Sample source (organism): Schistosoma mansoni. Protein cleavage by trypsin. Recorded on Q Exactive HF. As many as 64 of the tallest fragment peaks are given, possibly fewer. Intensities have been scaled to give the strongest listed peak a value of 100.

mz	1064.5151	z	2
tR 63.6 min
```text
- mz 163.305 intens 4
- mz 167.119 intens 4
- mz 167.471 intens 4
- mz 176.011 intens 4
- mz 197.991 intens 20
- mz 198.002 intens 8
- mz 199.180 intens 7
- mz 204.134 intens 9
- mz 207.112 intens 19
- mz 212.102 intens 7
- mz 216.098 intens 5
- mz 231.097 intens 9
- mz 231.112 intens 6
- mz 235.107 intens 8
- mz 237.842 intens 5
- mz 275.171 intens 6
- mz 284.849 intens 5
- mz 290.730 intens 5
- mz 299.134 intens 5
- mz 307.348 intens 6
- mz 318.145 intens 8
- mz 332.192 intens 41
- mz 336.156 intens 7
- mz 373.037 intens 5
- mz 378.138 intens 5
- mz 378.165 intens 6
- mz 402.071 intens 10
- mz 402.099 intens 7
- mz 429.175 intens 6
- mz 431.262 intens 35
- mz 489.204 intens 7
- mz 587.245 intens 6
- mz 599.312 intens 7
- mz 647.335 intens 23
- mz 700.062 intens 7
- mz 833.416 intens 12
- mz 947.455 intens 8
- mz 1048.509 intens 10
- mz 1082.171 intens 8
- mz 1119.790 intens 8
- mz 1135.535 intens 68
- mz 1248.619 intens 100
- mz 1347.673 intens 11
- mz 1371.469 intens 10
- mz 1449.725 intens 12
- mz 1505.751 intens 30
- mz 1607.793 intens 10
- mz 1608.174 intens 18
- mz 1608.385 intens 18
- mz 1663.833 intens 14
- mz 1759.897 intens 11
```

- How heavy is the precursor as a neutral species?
  (m/z − 1.00728) × 2 = 2127.016 Da.

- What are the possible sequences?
  SFTESAGTVLSTNWSEVGAGK
Match confidence: 99%
Next best: none in contention

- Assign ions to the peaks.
  y2 (204.134); a2 (207.112); TN internal (216.098); TE internal (231.097); b2 (235.107); y3 (275.171); b3-H2O (318.145); y4 (332.192); b3 (336.156); FTE internal (378.165); y5 (431.262); y7 (647.335); y8 (833.416); y9 (947.455); y10 (1048.509); y11 (1135.535); y12 (1248.619); y13 (1347.673); y15 (1505.751); y17 (1663.833)